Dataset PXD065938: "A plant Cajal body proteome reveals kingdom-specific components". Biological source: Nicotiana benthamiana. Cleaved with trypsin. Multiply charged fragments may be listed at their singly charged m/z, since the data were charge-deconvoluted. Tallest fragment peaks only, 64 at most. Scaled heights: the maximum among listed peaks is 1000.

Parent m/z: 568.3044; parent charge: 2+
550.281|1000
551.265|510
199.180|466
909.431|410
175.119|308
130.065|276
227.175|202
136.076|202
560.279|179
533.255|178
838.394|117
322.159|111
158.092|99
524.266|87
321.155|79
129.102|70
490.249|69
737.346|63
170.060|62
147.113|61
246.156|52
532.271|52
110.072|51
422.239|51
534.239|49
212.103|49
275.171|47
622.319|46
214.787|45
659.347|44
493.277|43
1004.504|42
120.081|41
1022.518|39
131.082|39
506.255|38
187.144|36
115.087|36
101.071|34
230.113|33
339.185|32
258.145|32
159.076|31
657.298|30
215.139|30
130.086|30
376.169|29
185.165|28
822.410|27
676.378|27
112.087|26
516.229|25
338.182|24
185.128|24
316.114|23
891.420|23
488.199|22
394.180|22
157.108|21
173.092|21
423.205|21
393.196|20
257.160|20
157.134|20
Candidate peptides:
1. LLATDEAFQK: 0.99
Modifications: none; Molecular formula: C51H82N12O17; Mass error: +1.9 ppm; Share of listed intensity explained: 31%; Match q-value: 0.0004; Residues whose order the peaks leave open: none
Fragment annotation:
101.071: Q immonium
120.081: F immonium
129.102: y1-H2O
130.086: y1-NH3
147.113: y1
199.180: a2
227.175: b2
257.160: y2-H2O
258.145: y2-NH3
275.171: y2
316.114: internal DEA
422.239: y3
493.277: y4
622.319: y5
737.346: y6
838.394: y7
891.420: y8-H2O
909.431: y8
1004.504: y9-H2O
1022.518: y9